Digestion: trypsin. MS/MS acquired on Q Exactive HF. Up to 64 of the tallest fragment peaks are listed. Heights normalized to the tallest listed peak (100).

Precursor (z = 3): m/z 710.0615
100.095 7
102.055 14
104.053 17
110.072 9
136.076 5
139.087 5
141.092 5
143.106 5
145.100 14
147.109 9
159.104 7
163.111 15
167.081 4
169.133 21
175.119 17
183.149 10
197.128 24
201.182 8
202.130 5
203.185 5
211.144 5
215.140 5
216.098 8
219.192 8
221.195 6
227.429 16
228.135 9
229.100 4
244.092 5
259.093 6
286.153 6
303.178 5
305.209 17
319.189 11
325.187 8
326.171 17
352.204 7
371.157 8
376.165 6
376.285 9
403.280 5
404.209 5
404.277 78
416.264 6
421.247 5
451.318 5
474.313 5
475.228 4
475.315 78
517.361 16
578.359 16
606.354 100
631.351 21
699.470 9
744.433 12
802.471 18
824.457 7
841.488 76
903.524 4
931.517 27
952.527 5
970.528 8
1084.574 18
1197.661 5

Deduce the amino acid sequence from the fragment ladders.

Precursor m/z 710.0615, charge 3+, neutral mass 2127.163 Da.

y ladder as read from the C-terminus, with water plus a proton (19.018) as the base:
y1 175.119: +156.101 = R
y2 303.178: +128.059 = Q
y3 416.264: +113.086 = L/I
y5 631.351: +215.087 = a gap consistent with N + T, or Q + S
y6 744.433: +113.082 = L/I
y7 841.488: +97.055 = P
y8 970.528: +129.040 = E
y9 1084.574: +114.046 = N
y10 1197.661: +113.087 = L/I
Last y ion to MH+: 930.51 = a gap, left open

b series, read from the N-terminus, beginning at a proton (1.007):
b1 404.277: +403.270 = V with the terminal +304.21
b2 475.315: +71.038 = A
b3 606.354: +131.039 = M
b5 802.471: +196.117 = a gap consistent with P + V
b6 931.517: +129.046 = E

That gives [+304.2054]-VAM(196.117 Da)ELNEPL(215.087 Da)LQR; these steps do not settle the rest. Leu and Ile weigh the same, so both are written L.

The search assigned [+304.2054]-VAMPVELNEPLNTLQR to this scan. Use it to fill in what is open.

196.117: PV, 196.121 by calculation
215.087: NT, 215.091 by calculation
Whole peptide: calculated 2127.166 Da, measured 2127.163.

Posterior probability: 0.99
Peak annotations:
b3: 606.354
b2: 475.315
b1: 404.277
y7: 841.488
b6: 931.517
PV internal: 197.128
PV-CO internal: 169.133
y5: 631.351
b5: 802.471
y9: 1084.574
PVE internal: 326.171
immonium M: 104.053
y1: 175.119
a3: 578.359
immonium E: 102.055
y6: 744.433
PL-CO internal: 183.149
a1: 376.285
LN internal: 228.135
y8: 970.528
NT internal: 216.098
PLN internal: 325.187
y7-NH3: 824.457
y3: 416.264
y2-NH3: 286.153
NE internal: 244.092
PL internal: 211.144
y10: 1197.661
y8-H2O: 952.527
y7++: 421.247
y2: 303.178
TL internal: 215.140
a6: 903.524
MP internal: 229.100